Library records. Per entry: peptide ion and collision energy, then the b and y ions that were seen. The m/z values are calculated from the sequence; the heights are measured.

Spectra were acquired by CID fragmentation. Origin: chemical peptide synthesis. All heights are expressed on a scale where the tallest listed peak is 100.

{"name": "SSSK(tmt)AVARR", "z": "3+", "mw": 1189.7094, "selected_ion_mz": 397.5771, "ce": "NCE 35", "ions": [[166.114, 3.0, "y2++"], [175.119, 54.0, "y1+"], [201.632, 8.0, "y3++"], [251.166, 5.0, "y4++"], [262.103, 3.0, "b3+"], [286.685, 14.0, "y5++"], [310.184, 10.0, "b4++"], [331.220, 16.0, "y2+"], [345.703, 12.0, "b5++"], [402.257, 13.0, "y3+"], [430.756, 9.0, "b7++"], [465.314, 10.0, "y6++"], [501.326, 37.0, "y4+"], [508.830, 100.0, "y7++"], [552.346, 5.0, "y8++"], [572.363, 16.0, "y5+"], [619.361, 8.0, "b4+"], [690.398, 10.0, "b5+"], [789.467, 3.0, "b6+"], [860.504, 2.0, "b7+"]]}

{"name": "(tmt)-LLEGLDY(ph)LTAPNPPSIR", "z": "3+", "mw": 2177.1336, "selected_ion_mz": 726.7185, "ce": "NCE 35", "ions": [[285.174, 4.0, "y5++"], [288.203, 1.0, "y2+"], [342.195, 1.0, "y6++"], [343.254, 2.0, "b1+"], [375.235, 1.0, "y3+"], [390.722, 37.0, "y7++"], [426.240, 7.0, "y8++"], [456.338, 4.0, "b2+"], [472.288, 7.0, "y4+"], [476.764, 2.0, "y9++"], [533.306, 3.0, "y10++"], [569.341, 40.0, "y5+"], [585.381, 5.0, "b3+"], [642.402, 10.0, "b4+"], [683.383, 11.0, "y6+"], [712.334, 28.0, "y12++"], [755.486, 4.0, "b5+"], [768.877, 1.0, "y13++"], [780.436, 100.0, "y7+"], [797.387, 2.0, "y14++"], [851.473, 12.0, "y8+"], [861.909, 3.0, "y15++"], [870.513, 4.0, "b6+"], [918.451, 1.0, "y16++"], [952.521, 11.0, "y9+"], [1113.543, 10.0, "b7+"], [1226.627, 3.0, "b8+"], [1327.675, 3.0, "b9+"], [1398.712, 14.0, "b10+"], [1609.808, 1.0, "b12+"]]}

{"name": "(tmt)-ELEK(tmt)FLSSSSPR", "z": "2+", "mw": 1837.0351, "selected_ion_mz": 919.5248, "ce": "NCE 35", "ions": [[272.172, 2.0, "y2+"], [359.213, 23.0, "b1+"], [446.236, 5.0, "y4+"], [472.297, 11.0, "b2+"], [533.268, 8.0, "y5+"], [601.339, 23.0, "b3+"], [609.879, 16.0, "b6++"], [619.359, 46.0, "y9++"], [620.300, 29.0, "y6+"], [653.395, 11.0, "b7++"], [683.880, 7.0, "y10++"], [696.911, 6.0, "b8++"], [733.384, 19.0, "y7+"], [740.422, 100.0, "y11++"], [783.943, 18.0, "b10++"], [832.469, 25.0, "b11++"], [880.452, 33.0, "y8+"], [958.597, 22.0, "b4+"], [1105.666, 16.0, "b5+"], [1218.750, 19.0, "b6+"], [1237.710, 23.0, "y9+"], [1305.782, 9.0, "b7+"], [1366.753, 8.0, "y10+"], [1392.814, 4.0, "b8+"], [1479.837, 17.0, "y11+"], [1566.878, 8.0, "b10+"], [1663.931, 13.0, "b11+"]]}

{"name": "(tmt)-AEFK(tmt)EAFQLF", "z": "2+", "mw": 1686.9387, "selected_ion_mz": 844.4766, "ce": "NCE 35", "ions": [[301.207, 1.0, "b1+"], [430.250, 3.0, "b2+"], [532.313, 11.0, "b5++"], [567.832, 11.0, "b6++"], [577.318, 1.0, "b3+"], [641.366, 21.0, "b7++"], [705.395, 100.0, "b8++"], [761.937, 41.0, "b9++"], [934.576, 2.0, "b4+"], [1063.619, 2.0, "b5+"], [1111.635, 2.0, "y7+"], [1134.656, 3.0, "b6+"], [1258.703, 3.0, "y8+"], [1281.724, 4.0, "b7+"], [1387.746, 2.0, "y9+"]]}

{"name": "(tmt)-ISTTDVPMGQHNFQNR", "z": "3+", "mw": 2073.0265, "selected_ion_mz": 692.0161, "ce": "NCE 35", "ions": [[289.162, 2.0, "y2+"], [343.254, 3.0, "b1+"], [408.199, 10.0, "y6++"], [417.220, 4.0, "y3+"], [430.286, 2.0, "b2+"], [500.739, 6.0, "y8++"], [531.334, 3.0, "b3+"], [564.289, 11.0, "y4+"], [614.786, 75.0, "y10++"], [632.382, 3.0, "b4+"], [664.320, 98.0, "y11++"], [678.332, 24.0, "y5+"], [698.858, 1.0, "b11++"], [721.833, 1.0, "y12++"], [747.409, 100.0, "b5+"], [755.880, 9.0, "b12++"], [815.391, 20.0, "y6+"], [829.414, 6.0, "b13++"], [846.477, 52.0, "b6+"], [866.397, 3.0, "y15++"], [893.443, 4.0, "b14++"], [943.449, 4.0, "y7+"], [950.465, 5.0, "b15++"], [1000.471, 12.0, "y8+"], [1074.570, 4.0, "b8+"], [1131.511, 7.0, "y9+"], [1228.564, 11.0, "y10+"], [1259.650, 4.0, "b10+"]]}

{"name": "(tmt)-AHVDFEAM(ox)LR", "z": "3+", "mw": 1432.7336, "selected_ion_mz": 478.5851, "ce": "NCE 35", "ions": [[175.119, 2.0, "y1+"], [219.637, 9.0, "b2++"], [269.171, 9.0, "b3++"], [288.203, 3.0, "y2+"], [301.207, 3.0, "b1+"], [318.163, 2.0, "y5++"], [326.684, 100.0, "b4++"], [391.697, 10.0, "y6++"], [400.219, 18.0, "b5++"], [435.238, 11.0, "y3+"], [438.266, 51.0, "b2+"], [449.210, 10.0, "y7++"], [464.740, 42.0, "b6++"], [498.745, 5.0, "y8++"], [500.258, 9.0, "b7++"], [506.276, 30.0, "y4+"], [537.335, 7.0, "b3+"], [567.274, 2.0, "y9++"], [573.776, 6.0, "b8++"], [630.318, 2.0, "b9++"], [635.318, 23.0, "y5+"], [652.362, 15.0, "b4+"], [782.387, 27.0, "y6+"], [799.430, 2.0, "b5+"], [897.413, 15.0, "y7+"]]}